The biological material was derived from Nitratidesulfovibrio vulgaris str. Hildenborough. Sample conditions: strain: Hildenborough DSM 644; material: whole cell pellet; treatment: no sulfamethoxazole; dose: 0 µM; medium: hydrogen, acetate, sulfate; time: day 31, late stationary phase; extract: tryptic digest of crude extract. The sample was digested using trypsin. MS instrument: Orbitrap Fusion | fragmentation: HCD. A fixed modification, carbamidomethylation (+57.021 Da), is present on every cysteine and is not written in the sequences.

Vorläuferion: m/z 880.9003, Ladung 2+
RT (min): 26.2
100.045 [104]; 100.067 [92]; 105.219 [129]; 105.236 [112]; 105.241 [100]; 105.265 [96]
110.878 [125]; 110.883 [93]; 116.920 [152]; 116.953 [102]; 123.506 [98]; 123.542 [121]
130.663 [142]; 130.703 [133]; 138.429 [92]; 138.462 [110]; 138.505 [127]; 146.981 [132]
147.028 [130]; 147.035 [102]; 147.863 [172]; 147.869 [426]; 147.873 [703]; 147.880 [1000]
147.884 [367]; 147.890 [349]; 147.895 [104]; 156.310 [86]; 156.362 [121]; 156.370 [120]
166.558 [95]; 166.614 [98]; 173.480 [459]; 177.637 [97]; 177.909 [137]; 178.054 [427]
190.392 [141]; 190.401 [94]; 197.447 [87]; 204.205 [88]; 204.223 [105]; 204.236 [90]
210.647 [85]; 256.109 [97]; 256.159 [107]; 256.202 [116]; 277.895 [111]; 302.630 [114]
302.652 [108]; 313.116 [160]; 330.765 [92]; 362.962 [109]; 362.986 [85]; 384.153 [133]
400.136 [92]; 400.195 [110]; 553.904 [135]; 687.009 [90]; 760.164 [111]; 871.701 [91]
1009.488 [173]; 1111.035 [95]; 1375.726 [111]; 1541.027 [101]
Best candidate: (pyro)-QSNAPEAASASSGTSLGDK, low
Fragment matches:
313.116	b3
384.153	b4
1009.488	y11